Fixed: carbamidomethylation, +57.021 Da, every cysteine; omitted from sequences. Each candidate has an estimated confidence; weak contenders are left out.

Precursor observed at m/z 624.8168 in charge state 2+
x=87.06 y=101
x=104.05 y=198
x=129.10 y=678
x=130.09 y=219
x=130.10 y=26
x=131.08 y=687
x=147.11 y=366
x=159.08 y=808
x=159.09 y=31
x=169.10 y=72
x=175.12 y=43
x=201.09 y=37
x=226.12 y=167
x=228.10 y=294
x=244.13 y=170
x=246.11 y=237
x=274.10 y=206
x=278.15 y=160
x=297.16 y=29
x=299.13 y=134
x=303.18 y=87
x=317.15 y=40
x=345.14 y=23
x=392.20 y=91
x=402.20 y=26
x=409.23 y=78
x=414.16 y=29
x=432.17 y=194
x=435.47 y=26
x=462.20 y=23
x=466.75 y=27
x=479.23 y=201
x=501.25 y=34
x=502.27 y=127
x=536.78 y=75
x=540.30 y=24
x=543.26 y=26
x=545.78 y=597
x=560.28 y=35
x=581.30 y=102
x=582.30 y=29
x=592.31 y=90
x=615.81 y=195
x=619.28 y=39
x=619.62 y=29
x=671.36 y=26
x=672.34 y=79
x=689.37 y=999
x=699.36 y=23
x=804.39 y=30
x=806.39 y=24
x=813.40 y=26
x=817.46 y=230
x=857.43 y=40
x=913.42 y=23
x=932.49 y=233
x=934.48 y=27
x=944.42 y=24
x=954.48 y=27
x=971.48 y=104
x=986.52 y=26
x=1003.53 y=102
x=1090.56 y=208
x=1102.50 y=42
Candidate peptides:
* SASADKPLSNMK, 99%
Modified residues: none
Calculated mass: 1247.6180 Da
Explained intensity: 89%
Bonds covered: 11 of 11
Organism: Homo sapiens
Ions assigned: y6 = 689.37, b2 = 159.08, a2 = 131.08, y1-H2O = 129.10, y10 2+ = 545.78, y1 = 147.11, b3-H2O = 228.10, b3 = 246.11, y8 = 932.49, y7 = 817.46, y1-NH3 = 130.09, y10 = 1090.56, SAD internal = 274.10, y4 = 479.23, immonium M = 104.05, prec-H2O 2+ = 615.81, b5 = 432.17, DK internal = 244.13, y2 = 278.15, b4-H2O = 299.13, y9 2+ = 502.27, b10 = 971.48, y11 2+ = 581.30, y9 = 1003.53, immonium N = 87.06, y3 = 392.20, y5 = 592.31, y6-NH3 = 672.34, y7 2+ = 409.23, y10-H2O 2+ = 536.78, b4 = 317.15, b9 = 857.43, b5-H2O = 414.16, y8 2+ = 466.75, SADK internal = 402.20, PLSNM internal = 543.26, y6-H2O = 671.36, ASAD internal = 345.14, y4-NH3 = 462.20

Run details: organism=Homo sapiens. Recorded for this sample: method: label-free. Fragmentation method: HCD.